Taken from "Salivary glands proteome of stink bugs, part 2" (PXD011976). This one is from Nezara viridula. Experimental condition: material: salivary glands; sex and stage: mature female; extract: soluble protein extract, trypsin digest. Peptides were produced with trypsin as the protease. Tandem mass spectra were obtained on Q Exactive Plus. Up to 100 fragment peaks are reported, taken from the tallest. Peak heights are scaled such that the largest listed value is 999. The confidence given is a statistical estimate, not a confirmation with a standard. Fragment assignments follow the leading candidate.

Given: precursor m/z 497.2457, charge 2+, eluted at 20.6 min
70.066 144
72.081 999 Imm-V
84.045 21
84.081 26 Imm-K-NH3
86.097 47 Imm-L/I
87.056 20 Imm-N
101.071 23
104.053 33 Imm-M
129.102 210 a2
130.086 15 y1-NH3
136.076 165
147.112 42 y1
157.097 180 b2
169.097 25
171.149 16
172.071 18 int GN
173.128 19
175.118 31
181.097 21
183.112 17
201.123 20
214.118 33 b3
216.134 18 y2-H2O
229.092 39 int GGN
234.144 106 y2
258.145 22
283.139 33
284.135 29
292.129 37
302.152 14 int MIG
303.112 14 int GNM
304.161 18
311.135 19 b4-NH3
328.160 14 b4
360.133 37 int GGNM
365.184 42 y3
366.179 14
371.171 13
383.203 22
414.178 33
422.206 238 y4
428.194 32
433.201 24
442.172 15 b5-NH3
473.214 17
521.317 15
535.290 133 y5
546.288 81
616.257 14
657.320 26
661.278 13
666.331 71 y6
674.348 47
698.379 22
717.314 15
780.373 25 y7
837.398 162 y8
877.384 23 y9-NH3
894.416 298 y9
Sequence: VGGNMIGMSK
Posterior probability: 0.99
Lower-ranked matches: nothing close
PTMs: none
Elemental formula: C40H72N12O13S2
Calculated monoisotopic mass: 992.4783 Da
Share of listed intensity explained: 74%
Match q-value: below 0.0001
Taxon: Nezara viridula
Residues the ladder does not order: none